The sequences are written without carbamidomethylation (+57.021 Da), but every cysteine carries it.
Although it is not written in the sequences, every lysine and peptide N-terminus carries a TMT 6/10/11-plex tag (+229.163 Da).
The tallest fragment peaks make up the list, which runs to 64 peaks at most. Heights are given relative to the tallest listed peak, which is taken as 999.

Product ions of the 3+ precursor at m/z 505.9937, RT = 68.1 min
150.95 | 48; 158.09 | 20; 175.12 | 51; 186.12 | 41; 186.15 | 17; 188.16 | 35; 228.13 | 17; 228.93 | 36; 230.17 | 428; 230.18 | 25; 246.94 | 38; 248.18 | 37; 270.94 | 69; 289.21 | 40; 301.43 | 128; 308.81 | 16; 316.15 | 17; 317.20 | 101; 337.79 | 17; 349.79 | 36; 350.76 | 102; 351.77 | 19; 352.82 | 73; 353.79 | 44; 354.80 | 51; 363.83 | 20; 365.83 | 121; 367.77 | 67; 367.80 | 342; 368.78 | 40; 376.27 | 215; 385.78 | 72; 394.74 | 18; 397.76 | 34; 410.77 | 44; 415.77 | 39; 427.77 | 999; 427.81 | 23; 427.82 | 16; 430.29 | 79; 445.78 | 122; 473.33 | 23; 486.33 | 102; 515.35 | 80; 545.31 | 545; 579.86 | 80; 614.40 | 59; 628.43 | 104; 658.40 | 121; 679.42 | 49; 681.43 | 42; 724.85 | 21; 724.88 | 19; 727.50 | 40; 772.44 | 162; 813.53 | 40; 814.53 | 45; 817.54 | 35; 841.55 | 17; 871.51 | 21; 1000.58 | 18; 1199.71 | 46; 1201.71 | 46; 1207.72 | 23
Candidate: SLDINVLRK [99%]
Modified residues: only the fixed ones
Chemical formula: C62[13C]8H124N16[15N]2O18
Calculated monoisotopic mass: 1514.9550 Da
Matched intensity: 37%
Source protein: Stromal membrane-associated protein 2 (Smap2, Q7TN29)
Organism: Mus musculus
Order not fixed by the main ion series: L7-R8
Interpreted peaks:
whole tag 230.17
a1+ 289.21
b1+ 317.20
y1+ 376.27
b2+ 430.29
y6++ 486.33
y2-NH3+ 515.35
b3+ 545.31
y3-NH3+ 628.43
b4+ 658.40
y4-NH3+ 727.50
b5+ 772.44
y5-NH3+ 841.55
b6+ 871.51

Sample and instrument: The sample is from Mus musculus. Recorded for this sample: run type: fraction series; material: hippocampus; time: 12 months of age; extract: RIPA-insoluble fraction (8 M urea, 2% SDS); tmt mix: wild type and N40K transgenic; fraction: 28. Proteins were cut into peptides with trypsin. Measured on Q Exactive HF (HCD).